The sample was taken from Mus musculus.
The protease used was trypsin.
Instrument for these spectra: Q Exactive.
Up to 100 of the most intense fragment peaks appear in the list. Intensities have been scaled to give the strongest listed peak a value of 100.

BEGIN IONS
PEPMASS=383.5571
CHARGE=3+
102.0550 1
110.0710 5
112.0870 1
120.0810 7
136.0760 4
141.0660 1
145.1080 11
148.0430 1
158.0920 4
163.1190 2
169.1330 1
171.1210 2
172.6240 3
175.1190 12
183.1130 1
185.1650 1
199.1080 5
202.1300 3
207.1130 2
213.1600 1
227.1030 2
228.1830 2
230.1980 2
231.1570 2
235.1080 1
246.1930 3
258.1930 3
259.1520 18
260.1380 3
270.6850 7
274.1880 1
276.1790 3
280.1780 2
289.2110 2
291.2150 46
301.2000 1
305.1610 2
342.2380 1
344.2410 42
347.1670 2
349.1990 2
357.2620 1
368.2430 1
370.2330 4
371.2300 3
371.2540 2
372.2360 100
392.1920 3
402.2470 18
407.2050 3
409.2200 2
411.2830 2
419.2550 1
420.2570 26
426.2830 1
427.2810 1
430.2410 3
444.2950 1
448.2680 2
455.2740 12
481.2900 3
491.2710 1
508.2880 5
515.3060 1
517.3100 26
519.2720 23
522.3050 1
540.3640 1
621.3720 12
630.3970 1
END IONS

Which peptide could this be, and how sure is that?
[iTRAQ4plex]-GGIM[Oxidation]LPEK[iTRAQ4plex] (99%)

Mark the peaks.
E immonium	102.0550
whole tag	145.1080
internal-PE-CO	199.1080
b(1)	202.1300
internal-PE	227.1030
a(2)	231.1570
b(2)	259.1520
y(1)-NH3	274.1880
y(1)	291.2150
a(3)	344.2410
b(3)	372.2360
y(2)-H2O	402.2470
y(2)	420.2570
b(4)-CH4SO	455.2740
y(3)	517.3100
b(4)	519.2720
y(4)	630.3970

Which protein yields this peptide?
10 kDa heat shock protein, mitochondrial (Hspe1, Q64433), residues 29 to 36 (other genes whose proteins hold it: 1).

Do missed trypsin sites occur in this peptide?
It has none.

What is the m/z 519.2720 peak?
The peak at m/z 519.2720 belongs to b(4), i.e. the first 4 residues (GGIM), charge 1+.